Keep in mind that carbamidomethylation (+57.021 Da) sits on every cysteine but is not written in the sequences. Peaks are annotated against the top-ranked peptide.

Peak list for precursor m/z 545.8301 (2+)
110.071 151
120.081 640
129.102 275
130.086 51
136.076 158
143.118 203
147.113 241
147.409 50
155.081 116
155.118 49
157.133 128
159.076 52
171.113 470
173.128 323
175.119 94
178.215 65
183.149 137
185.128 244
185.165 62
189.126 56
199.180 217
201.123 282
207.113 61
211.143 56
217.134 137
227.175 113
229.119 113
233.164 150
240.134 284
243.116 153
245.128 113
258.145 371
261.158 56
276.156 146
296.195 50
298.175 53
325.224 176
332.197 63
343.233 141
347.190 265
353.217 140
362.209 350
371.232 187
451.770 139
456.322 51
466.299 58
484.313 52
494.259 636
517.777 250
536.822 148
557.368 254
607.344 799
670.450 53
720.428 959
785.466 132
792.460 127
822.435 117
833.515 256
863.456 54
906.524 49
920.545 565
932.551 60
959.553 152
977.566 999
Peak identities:
mz,ion
120.081,imm F
129.102,y1-H2O
130.086,y1-NH3
143.118,a2
147.113,y1
171.113,b2
173.128,int SL-CO
199.180,int LL-CO
201.123,int SL
227.175,int LL
233.164,int IF-CO
240.134,b3-H2O
258.145,b3
261.158,int IF
276.156,y2
332.197,int IFA
343.233,a4
347.190,y3
353.217,b4-H2O
371.232,b4
451.770,y8-H2O(2+)
456.322,a5
466.299,b5-H2O
484.313,b5
494.259,y4
536.822,precursor-H2O(2+)
607.344,y5
720.428,y6
833.515,y7
920.545,y8
959.553,y9-H2O
977.566,y9
Top candidate: LGSLLIFAEK
Match confidence: 0.99
PTMs: none
Chemical formula: C52H87N11O14
Error: +2.1 ppm
Share of listed intensity explained: 72%
Cleavage: one end was not made by the enzyme
Order not shown by the fragments: none

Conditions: Sample details: run type: standard; material: synthetic tryptic peptide pool. The fragmentation method was HCD, and the measurements were made on Orbitrap Fusion ETD. Sample: chemically synthesised peptides.